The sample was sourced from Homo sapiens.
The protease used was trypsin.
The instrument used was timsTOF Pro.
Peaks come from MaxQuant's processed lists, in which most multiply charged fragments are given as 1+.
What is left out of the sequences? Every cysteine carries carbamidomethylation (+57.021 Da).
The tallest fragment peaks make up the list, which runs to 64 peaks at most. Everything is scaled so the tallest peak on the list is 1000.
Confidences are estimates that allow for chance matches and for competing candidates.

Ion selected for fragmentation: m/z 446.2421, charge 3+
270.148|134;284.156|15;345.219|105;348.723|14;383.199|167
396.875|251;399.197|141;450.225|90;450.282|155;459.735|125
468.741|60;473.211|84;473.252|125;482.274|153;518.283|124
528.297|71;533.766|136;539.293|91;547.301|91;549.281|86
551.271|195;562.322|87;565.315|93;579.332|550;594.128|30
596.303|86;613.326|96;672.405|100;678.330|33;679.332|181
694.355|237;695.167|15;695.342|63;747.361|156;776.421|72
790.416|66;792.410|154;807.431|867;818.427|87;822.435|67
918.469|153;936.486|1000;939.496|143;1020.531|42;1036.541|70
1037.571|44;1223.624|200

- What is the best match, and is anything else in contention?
  ISTVELEDFKR
Assignment confidence: 99%

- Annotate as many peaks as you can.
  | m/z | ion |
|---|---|
| 284.156 | b3-H2O |
| 450.282 | y3 |
| 459.735 | y7-H2O 2+ |
| 468.741 | y7 2+ |
| 518.283 | y8 2+ |
| 547.301 | y4-H2O |
| 565.315 | y4 |
| 694.355 | y5 |
| 790.416 | y6-NH3 |
| 807.431 | y6 |
| 918.469 | y7-H2O |
| 936.486 | y7 |
| 1223.624 | y10 |